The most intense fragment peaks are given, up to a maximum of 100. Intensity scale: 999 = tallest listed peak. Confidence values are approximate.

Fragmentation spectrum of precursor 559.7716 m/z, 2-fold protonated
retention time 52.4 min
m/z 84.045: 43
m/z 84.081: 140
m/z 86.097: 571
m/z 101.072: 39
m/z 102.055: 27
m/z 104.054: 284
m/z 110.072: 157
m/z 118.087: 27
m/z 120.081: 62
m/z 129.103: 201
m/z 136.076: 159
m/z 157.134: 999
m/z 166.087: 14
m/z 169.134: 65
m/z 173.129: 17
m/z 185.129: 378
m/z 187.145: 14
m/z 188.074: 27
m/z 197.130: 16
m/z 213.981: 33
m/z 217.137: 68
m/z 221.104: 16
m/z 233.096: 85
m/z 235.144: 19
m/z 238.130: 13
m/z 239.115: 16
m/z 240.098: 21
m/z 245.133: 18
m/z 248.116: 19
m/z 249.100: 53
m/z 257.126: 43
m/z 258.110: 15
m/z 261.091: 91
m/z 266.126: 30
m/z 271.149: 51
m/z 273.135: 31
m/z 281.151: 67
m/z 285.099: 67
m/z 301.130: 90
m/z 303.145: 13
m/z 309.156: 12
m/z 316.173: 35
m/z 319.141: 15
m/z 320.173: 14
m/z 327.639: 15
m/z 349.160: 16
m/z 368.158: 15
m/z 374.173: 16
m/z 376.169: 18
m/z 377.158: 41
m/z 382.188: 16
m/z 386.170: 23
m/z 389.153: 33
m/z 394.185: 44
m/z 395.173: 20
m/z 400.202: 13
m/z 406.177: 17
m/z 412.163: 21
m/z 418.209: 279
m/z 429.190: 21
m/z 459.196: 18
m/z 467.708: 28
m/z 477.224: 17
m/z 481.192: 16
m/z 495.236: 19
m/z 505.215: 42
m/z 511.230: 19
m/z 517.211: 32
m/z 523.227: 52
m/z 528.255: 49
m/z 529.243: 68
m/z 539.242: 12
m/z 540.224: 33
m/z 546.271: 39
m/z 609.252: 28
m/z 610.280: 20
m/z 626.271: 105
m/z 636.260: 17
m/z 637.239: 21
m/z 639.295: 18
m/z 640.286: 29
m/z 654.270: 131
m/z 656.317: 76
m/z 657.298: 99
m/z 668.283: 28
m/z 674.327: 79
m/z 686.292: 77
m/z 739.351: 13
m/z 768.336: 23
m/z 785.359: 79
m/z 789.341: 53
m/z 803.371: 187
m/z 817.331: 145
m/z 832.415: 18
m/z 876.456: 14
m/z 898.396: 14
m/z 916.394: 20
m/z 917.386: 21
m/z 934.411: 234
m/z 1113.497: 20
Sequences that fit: {"ALMEQQHYV": "secure, 99%"}
Precursor error: +5.4 ppm; Intensity explained: 70%; Protein: Integrin beta-8 (ITGB8, P26012); Organism: Homo sapiens
Fragment ions:
118.087  y_1
281.151  y_2
418.209  y_3
546.271  y_4
674.327  y_5
803.371  y_6
934.411  y_7
467.708  y_7 2+
185.129  b_2
316.173  b_3
400.202  y_3-H2O
528.255  y_4-H2O
529.243  y_4-NH3
657.298  y_5-NH3
785.359  y_6-H2O
916.394  y_7-H2O
917.386  y_7-NH3
459.196  y_7-NH3 2+
157.134  a_2
217.137  int LM-CO
233.096  int ME-CO
238.130  int QH-CO
240.098  int EQ-H2O
245.133  int LM
257.126  int QQ
258.110  int EQ
261.091  int ME
266.126  int QH
273.135  int HY-CO
301.130  int HY
368.158  int EQQ-H2O
374.173  int LME
386.170  int EQQ
389.153  int MEQ
394.185  int QQH
429.190  int QHY
517.211  int MEQQ
523.227  int EQQH
84.045  imm. E-H2O
86.097  imm. L/I
101.072  imm. Q
102.055  imm. E
104.054  imm. M
110.072  imm. H
136.076  imm. Y

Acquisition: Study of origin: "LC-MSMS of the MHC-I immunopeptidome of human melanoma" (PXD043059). Source species: Homo sapiens. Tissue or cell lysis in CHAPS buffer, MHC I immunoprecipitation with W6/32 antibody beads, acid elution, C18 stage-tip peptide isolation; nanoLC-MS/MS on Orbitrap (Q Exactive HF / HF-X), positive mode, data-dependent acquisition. Experimental condition: extract: MHC class I immunoprecipitated peptides. There was no protease digestion in this experiment.